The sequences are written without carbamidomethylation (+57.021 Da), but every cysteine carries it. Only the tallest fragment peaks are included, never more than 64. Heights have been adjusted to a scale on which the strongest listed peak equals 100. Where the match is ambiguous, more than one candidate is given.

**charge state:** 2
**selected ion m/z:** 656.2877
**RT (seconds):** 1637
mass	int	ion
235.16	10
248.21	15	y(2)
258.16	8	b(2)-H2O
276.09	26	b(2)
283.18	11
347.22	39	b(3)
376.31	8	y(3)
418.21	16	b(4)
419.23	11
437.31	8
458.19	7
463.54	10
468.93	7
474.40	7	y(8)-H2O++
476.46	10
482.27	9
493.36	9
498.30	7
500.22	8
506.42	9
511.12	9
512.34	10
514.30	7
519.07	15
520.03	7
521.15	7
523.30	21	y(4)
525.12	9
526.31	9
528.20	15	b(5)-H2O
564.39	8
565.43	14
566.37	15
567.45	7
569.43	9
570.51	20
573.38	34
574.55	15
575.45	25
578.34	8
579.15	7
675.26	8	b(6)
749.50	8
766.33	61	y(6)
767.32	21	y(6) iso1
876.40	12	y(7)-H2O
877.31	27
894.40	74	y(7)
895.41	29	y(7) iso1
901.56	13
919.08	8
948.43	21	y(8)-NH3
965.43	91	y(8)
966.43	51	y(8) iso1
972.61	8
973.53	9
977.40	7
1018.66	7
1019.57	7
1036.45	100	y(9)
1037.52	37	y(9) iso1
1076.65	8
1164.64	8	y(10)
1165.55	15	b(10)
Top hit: M[Oxidation]QAAQENM[Oxidation]QTK, very high, 99%
Elemental formula: C50H86N16O21S2
Calculated mass: 1310.5595 Da
Precursor error: +1.0 ppm
Intensity explained: 60%
Protein: Chromosome partition protein Smc (B9G79_17490, A0A1Z3NCN8)
Protein positions: 362-372
Organism: Bdellovibrio bacteriovorus
Observed mass: 1310.561 Da

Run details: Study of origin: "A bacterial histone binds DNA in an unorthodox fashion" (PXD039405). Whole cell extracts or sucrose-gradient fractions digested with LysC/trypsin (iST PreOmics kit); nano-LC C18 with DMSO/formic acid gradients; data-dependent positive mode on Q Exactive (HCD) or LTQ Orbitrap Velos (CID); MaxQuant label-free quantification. Recorded for this sample: organism: Bdellovibrio bacteriovorus; material: cells; extract: sucrose gradient top fraction (soluble cytosolic proteins); method: LTQ Orbitrap Velos, CID, 120 min stepped gradient. Proteins were proteolysed with trypsin. MS2 fragmentation method: CID. MS2 resolution: low (0.5 m/z tolerance).